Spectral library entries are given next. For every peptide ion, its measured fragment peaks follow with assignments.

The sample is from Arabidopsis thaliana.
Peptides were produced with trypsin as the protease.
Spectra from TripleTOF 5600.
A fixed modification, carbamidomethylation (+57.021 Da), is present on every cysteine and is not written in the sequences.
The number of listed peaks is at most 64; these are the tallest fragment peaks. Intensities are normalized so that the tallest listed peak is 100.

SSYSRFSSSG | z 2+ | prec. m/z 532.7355
> (112.051 42)
> (115.088 9)
> (136.074 36) = Y immonium
> (147.081 28)
> (152.051 9)
> (163.072 19) = y2
> (166.075 12)
> (175.068 15) = b2
> (209.166 9)
> (223.109 18)
> (227.116 24)
> (244.139 9) = int(SR)
> (251.100 16) = int(SY)
> (259.147 16)
> (296.193 15)
> (316.138 9)
> (321.129 6)
> (362.182 9)
> (390.175 9)
> (391.161 9)
> (445.700 12) = y8(2+)
> (477.208 7)
> (478.215 9)
> (484.215 12)
> (547.275 9)
> (581.258 15) = b5
> (613.315 12)
> (623.279 9) = y6-17
> (640.297 9) = y6
> (700.337 13)
> (709.336 15) = y7-18
> (710.316 9) = b6-18
> (727.336 59) = y7
> (787.361 21)
> (797.337 12) = b7-18
> (815.359 25) = b7
> (826.386 6)
> (856.388 12)
> (872.386 22) = y8-18
> (874.404 15) = a8
> (884.388 12) = b8-18
> (890.398 100) = y8
> (902.393 29) = b8
> (977.431 13) = y9
> (1128.538 3)
> (1236.082 3)
> (1318.549 3)
> (1354.564 3)
How sure: 99%